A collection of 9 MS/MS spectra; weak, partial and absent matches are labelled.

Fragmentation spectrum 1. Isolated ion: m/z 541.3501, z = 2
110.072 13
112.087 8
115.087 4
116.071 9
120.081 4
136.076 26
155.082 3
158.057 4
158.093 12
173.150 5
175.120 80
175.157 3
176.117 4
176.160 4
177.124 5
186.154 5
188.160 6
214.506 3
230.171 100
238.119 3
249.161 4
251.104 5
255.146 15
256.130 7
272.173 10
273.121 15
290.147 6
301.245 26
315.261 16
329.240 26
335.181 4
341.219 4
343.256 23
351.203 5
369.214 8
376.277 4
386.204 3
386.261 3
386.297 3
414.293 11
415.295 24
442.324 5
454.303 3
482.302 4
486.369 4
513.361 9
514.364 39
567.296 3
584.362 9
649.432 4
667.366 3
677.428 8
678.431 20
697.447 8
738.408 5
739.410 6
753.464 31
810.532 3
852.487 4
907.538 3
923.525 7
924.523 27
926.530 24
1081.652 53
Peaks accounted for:
175.120 → y1
272.173 → y2
753.464 → y7
329.240 → b1
584.362 → b4
697.447 → b5
810.532 → b6
158.093 → y1-17
255.146 → y2-17
301.245 → a1
238.119 → int(PGT-18)
256.130 → int(PGT)
369.214 → int(PGTL)
482.302 → int(PGTLL)
112.087 → imm. R-17
230.171 → intact tag
Candidate sequences:
- (+229.16)-VPGTLLPR - 0.65
- something unlisted - 0.35

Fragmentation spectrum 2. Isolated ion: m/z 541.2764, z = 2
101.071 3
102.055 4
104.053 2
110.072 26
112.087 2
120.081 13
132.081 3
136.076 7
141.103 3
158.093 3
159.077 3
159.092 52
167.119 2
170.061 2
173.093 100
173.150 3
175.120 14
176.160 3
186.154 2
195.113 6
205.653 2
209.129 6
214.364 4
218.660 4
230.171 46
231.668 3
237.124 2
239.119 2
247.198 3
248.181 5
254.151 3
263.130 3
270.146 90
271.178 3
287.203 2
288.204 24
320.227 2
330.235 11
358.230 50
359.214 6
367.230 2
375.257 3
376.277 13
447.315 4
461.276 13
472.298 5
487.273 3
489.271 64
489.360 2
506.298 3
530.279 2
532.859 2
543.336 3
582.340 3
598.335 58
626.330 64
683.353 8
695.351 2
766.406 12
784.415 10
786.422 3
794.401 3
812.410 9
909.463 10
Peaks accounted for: none made
Candidate sequences: unknown

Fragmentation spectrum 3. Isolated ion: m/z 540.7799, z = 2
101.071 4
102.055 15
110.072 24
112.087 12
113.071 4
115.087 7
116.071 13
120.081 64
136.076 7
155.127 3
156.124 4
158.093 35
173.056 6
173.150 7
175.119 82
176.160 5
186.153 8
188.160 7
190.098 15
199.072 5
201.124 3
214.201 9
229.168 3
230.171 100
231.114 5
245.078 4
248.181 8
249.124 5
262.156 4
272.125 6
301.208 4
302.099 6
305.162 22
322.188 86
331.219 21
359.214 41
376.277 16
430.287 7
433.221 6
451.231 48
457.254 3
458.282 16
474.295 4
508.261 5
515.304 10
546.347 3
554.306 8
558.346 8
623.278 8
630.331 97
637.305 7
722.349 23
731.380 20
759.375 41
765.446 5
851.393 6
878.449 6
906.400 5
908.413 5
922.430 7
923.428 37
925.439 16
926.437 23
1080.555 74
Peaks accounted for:
175.119 → y1
322.188 → y2
451.231 → y3
623.278 → y5
722.349 → y6
359.214 → b1
458.282 → b2
515.304 → b3
630.331 → b4
759.375 → b5
158.093 → y1-17
305.162 → y2-17
433.221 → y3-18
331.219 → a1
430.287 → a2
731.380 → a5
1080.555 → precursor
173.056 → int(GD)
245.078 → int(DE)
272.125 → int(VGD)
302.099 → int(GDE)
102.055 → imm. E
112.087 → imm. R-17
120.081 → imm. F
230.171 → intact tag
Candidate sequences:
- (+229.16)-EVGDEFR - 0.80
- something unlisted - 0.20

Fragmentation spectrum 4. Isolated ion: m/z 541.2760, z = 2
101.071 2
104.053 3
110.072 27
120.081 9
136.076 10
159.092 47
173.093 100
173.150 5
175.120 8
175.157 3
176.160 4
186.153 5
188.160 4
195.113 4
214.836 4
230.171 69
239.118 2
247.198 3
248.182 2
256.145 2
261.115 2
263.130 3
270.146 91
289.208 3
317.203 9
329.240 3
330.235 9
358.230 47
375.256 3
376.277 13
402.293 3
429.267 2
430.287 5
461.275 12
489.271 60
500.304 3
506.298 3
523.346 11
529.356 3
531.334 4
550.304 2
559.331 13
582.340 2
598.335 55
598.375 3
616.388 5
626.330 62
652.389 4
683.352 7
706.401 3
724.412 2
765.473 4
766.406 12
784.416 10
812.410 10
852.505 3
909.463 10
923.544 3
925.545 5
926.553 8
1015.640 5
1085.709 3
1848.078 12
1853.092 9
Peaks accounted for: none made
Candidate sequences: none found

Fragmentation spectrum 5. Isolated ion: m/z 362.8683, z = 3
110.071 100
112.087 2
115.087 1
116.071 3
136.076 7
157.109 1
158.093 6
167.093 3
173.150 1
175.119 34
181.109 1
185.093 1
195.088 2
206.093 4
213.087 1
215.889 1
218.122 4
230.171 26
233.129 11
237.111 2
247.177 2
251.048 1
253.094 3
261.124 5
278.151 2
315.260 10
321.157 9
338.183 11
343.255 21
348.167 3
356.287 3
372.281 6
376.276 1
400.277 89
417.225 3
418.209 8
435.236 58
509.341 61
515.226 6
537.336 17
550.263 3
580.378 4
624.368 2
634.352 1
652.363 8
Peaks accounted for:
175.119 → y1
338.183 → y2
435.236 → y3
218.122 → y3^2+
550.263 → y4
343.255 → b1
400.277 → b2
537.336 → b3
652.363 → b4
157.109 → y1-18
158.093 → y1-17
321.157 → y2-17
417.225 → y3-18
418.209 → y3-17
634.352 → b4-18
315.260 → a1
372.281 → a2
509.341 → a3
624.368 → a4
167.093 → int(GH-28)
185.093 → int(DP-28)
195.088 → int(GH)
213.087 → int(DP)
233.129 → int(PY-28)
253.094 → int(HD)
261.124 → int(PY)
110.071 → imm. H
112.087 → imm. R-17
136.076 → imm. Y
230.171 → intact tag
Candidate sequences:
- (+229.16)-LGHDPYR - 0.90
Protein match: Protein SON (SON, P18583)

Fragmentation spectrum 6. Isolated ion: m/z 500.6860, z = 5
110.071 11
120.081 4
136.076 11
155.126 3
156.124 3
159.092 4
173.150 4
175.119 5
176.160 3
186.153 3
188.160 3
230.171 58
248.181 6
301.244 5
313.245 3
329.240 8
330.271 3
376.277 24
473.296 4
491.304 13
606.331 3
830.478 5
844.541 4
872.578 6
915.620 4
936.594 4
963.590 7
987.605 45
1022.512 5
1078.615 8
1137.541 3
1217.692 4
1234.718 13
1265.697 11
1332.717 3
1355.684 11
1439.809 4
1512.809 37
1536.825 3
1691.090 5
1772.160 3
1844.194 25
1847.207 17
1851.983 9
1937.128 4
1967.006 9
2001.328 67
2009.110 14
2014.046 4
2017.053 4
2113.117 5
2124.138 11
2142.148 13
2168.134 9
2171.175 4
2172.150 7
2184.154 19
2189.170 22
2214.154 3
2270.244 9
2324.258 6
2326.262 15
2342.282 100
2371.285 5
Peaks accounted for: none made
Candidate sequences: unassigned

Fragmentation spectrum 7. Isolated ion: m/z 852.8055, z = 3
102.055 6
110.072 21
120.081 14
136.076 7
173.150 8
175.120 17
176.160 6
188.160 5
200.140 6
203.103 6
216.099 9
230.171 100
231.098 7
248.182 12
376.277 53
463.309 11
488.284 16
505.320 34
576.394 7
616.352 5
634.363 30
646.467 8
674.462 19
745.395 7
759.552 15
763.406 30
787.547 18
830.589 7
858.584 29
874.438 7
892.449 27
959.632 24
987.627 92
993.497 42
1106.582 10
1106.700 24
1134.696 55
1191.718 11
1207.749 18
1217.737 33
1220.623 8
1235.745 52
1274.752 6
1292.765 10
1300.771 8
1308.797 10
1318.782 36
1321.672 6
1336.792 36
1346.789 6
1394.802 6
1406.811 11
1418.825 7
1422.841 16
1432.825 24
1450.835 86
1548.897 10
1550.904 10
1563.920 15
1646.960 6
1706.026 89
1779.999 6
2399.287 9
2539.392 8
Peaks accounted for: none made
Candidate sequences: unassigned

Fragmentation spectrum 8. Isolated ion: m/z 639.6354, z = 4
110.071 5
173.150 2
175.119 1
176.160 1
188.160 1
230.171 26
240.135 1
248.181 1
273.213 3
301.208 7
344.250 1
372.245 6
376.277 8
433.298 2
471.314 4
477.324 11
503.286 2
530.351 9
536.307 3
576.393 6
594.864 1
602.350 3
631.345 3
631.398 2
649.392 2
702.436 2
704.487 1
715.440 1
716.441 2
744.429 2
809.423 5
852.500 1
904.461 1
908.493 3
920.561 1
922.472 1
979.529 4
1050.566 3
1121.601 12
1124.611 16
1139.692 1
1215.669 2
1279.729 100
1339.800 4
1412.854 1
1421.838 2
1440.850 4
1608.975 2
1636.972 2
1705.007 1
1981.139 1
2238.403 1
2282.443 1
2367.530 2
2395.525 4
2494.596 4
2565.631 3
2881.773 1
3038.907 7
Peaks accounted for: none made
Candidate sequences: no reliable match

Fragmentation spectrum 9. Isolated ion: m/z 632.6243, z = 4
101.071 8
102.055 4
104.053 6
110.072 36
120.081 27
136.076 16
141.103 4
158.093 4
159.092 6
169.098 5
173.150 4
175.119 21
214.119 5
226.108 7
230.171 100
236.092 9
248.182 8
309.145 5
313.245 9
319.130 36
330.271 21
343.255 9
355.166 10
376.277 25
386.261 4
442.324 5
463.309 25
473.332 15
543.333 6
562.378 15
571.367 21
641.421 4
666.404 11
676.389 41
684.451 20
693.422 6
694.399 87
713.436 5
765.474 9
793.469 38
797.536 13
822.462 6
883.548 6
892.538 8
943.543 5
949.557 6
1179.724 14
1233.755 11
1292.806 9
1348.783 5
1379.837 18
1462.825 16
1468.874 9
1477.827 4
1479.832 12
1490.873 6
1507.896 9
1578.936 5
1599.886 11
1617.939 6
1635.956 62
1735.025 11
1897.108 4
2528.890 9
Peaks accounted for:
376.277 → y1
463.309 → y2
343.255 → b1
442.324 → b2
571.367 → b3
684.451 → b4
1490.873 → y12-18
102.055 → imm. E
110.072 → imm. H
120.081 → imm. F
159.092 → imm. W
230.171 → intact tag
Candidate sequences:
- (+229.16)-LVELFSTVPIGSHWGVLSK(+229.16) - 0.50
- something unlisted - 0.50

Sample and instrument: The biological source of the sample is Homo sapiens. Peptides were produced with trypsin as the protease. The data come from Q Exactive HF-X. Fragment m/z values are singly charged equivalents where a charge could be assigned, and as recorded otherwise.